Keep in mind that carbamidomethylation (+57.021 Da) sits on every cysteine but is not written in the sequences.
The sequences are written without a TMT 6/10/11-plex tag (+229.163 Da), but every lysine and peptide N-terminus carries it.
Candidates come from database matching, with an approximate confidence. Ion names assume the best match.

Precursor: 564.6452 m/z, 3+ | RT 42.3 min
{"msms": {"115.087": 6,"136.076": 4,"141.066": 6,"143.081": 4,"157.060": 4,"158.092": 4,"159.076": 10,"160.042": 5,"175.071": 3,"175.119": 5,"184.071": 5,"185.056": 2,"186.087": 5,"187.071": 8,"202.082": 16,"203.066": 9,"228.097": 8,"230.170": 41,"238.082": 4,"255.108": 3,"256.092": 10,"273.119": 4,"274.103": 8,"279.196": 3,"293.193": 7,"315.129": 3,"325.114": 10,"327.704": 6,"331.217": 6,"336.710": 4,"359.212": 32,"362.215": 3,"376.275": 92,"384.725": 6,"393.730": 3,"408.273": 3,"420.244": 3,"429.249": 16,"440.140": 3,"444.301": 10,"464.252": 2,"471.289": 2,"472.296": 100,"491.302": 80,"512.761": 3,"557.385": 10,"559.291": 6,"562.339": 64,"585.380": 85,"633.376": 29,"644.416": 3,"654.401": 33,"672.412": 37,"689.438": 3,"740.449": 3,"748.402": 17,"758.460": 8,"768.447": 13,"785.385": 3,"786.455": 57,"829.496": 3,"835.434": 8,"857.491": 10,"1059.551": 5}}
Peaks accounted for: 472.296 (b(2)); 376.275 (y(1)); 585.380 (b(3)); 491.302 (y(2)); 562.339 (y(3)); 786.455 (b(5)); 230.170 (whole tag); 672.412 (b(4)); 654.401 (b(4)-H2O); 359.212 (b(1)); 633.376 (y(4)); 748.402 (y(5)); 202.082 (internal-SN); 768.447 (b(5)-H2O); 557.385 (a(3)); 159.076 (internal-AS); 444.301 (a(2)); 857.491 (b(6)); 256.092 (internal-ASD-H2O); 203.066 (internal-SD); 835.434 (y(6)); 187.071 (internal-DA); 758.460 (a(5)); 274.103 (internal-ASD); 141.066 (internal-AS-H2O); 115.087 (internal-AA-CO); 331.217 (a(1)); 1059.551 (b(8)); 186.087 (internal-NA); 184.071 (internal-SN-H2O); 158.092 (internal-NA-CO); 273.119 (internal-SNA); 143.081 (internal-AA); 829.496 (a(6)); 255.108 (internal-SNA-H2O); 175.071 (internal-SD-CO); 644.416 (a(4)); 185.056 (internal-SD-H2O)
First choice: ELISNASDAADK [99%]
Monoisotopic mass: 1690.9143 Da | Matched intensity: 87% | Bond coverage: 11 of 11 | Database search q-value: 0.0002 | Neutral mass: 1690.914 Da

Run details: The digesting enzyme was trypsin.